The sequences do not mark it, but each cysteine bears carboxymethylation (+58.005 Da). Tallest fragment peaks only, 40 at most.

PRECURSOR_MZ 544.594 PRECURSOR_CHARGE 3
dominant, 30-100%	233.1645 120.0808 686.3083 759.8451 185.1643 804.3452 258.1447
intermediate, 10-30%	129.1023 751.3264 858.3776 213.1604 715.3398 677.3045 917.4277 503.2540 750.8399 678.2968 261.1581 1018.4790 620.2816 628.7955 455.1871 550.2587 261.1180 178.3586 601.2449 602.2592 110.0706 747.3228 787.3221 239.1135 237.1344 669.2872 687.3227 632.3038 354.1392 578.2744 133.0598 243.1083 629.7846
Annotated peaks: a_2 = 233.16 | imm(F) = 120.08 | y_12^2 = 686.31 | y_13^2 = 759.85 | y_7 = 804.35 | y_13-17^2 = 751.33 | b_6 = 715.34 | y_12-18^2 = 677.30 | y_8 = 917.43 | y_4 = 503.25 | y_13-18^2 = 750.84 | b_2 = 261.16 | y_9 = 1018.48 | y_11-17^2 = 620.28 | y_11^2 = 628.80 | DTHT internal = 455.19 | y_2 = 261.12 | imm(H) = 110.07 | y_6 = 747.32 | y_7-17 = 787.32 | TH internal = 239.11 | y_5 = 632.30 | DTH internal = 354.14 | y_10^2 = 578.27 | y_1 = 133.06 | y_2-18 = 243.11
Shortlist:
1. LFDTHTLGN(deam)ENKQN	good
Elemental formula: C69H106N20O26
Calculated mass: 1630.7587 Da
Explained intensity: 68%
Backbone bonds with an ion: 12 of 13
Protein's organism: Homo sapiens
Order taken from the database: N11-K12

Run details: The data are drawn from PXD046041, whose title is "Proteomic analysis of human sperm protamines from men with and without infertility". The sample originates from Homo sapiens. The protease here was chymotrypsin. Mass spectrometer: Orbitrap Fusion Lumos.